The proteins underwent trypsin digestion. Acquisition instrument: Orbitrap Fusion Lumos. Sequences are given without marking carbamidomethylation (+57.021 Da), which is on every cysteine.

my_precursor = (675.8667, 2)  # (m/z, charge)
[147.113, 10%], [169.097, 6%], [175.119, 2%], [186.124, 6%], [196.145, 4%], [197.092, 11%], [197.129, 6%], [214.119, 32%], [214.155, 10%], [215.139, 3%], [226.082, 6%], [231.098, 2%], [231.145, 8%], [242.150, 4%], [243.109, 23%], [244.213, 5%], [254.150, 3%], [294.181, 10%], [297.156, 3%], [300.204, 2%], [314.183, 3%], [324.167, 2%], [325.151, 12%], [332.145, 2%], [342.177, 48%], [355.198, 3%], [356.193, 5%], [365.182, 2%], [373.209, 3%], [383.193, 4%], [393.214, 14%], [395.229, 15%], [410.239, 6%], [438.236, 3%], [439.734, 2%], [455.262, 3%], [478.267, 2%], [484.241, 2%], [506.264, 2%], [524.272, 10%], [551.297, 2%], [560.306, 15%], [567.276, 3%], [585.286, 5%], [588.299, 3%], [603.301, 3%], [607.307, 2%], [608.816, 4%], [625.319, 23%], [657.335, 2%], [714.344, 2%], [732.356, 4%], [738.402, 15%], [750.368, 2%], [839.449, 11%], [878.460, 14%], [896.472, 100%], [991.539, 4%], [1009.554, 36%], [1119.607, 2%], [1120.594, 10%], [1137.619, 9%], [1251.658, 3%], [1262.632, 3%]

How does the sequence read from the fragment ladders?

Neutral precursor mass: 1349.719 Da, from m/z 675.8667 at charge 2+.

y fragments, read from the C-terminus, starting with one water and one proton (19.018):
y1 147.113: +128.095 = K
y2 294.181: +147.068 = F
y3 395.229: +101.048 = T
y4 524.272: +129.043 = E
y5 625.319: +101.047 = T
y6 738.402: +113.083 = L/I
y7 839.449: +101.047 = T
y8 896.472: +57.023 = G
y9 1009.554: +113.082 = L/I
y10 1137.619: +128.065 = Q
y11 1251.658: +114.039 = N
MH+ - last y ion: 99.07 = V

Series: b; read from: N-terminus; start: a proton (1.007):
b2 214.119: +213.112 = a gap consistent with G + R, or N + V
b3 342.177: +128.058 = Q
b4 455.262: +113.085 = L/I

The matching sequence is VNQIGTLTETFK, which has a calculated mass of 1349.719 Da. Note that the steps do not separate L from I.

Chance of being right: 0.99
What each peak is:
m/z 147.11: y1
m/z 294.18: y2
m/z 395.23: y3
m/z 524.27: y4
m/z 625.32: y5
m/z 738.40: y6
m/z 839.45: y7
m/z 896.47: y8
m/z 1009.55: y9
m/z 1137.62: y10
m/z 1251.66: y11
m/z 214.12: b2
m/z 342.18: b3
m/z 455.26: b4
m/z 506.26: y4-H2O
m/z 607.31: y5-H2O
m/z 878.46: y8-H2O
m/z 439.73: y8-H2O 2+
m/z 991.54: y9-H2O
m/z 1119.61: y10-H2O
m/z 1120.59: y10-NH3
m/z 560.31: y10-H2O 2+
m/z 197.09: b2-NH3
m/z 324.17: b3-H2O
m/z 325.15: b3-NH3
m/z 438.24: b4-NH3
m/z 186.12: a2
m/z 314.18: a3
m/z 197.13: internal TL-H2O
m/z 214.16: internal QI-CO
m/z 215.14: internal TL
m/z 231.10: internal TE
m/z 242.15: internal QI
m/z 243.11: internal NQ
m/z 332.15: internal TET
m/z 356.19: internal NQI
m/z 373.21: internal GTLT